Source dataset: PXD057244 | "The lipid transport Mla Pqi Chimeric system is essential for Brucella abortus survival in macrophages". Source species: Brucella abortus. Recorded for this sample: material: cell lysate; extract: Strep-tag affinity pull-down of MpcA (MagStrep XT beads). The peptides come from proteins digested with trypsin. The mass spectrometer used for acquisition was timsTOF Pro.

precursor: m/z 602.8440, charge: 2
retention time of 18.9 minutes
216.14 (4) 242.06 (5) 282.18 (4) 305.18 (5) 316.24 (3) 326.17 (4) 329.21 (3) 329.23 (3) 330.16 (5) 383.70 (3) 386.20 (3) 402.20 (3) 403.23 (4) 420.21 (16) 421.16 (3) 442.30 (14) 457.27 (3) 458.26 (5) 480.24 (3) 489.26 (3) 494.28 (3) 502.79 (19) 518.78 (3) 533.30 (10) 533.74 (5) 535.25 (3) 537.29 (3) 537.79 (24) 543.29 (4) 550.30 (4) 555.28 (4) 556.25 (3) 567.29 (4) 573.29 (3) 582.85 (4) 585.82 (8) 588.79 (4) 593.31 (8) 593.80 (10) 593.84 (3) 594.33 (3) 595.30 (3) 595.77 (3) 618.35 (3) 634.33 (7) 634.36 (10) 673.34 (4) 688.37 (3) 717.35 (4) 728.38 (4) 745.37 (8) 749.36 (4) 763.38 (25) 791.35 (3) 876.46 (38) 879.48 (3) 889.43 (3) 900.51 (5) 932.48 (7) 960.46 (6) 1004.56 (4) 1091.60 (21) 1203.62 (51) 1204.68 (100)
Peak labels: y3 (305.18), y4 (420.21), y5 (533.30), y6 (634.33), y7 (763.38), y8 (876.46), y9 (1004.56), y9 2+ (502.79), y10 (1091.60), b3 (329.21), b4 (442.30), b8 (900.51), y4-H2O (402.20), y7-H2O (745.37), y9-NH3 2+ (494.28), y10-H2O 2+ (537.29), y10-NH3 2+ (537.79), precursor-H2O 2+ (593.84), precursor-NH3 2+ (594.33), precursor (1204.68), internal-TLD (330.16), internal-SKLE (458.26)
Call: LSKLETLDTGK (0.99)
Elemental formula: C52H93N13O19
Calculated monoisotopic mass: 1203.6711 Da
Precursor error: +2.0 ppm
Matched intensity: 59%
Cleavages seen: 8 of 10
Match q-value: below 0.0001
Source protein: Betaine aldehyde dehydrogenase (betB, Q57EI0)
Position in protein: 86-96
Taxon: Brucella abortus
Precursor neutral mass: 1203.673 Da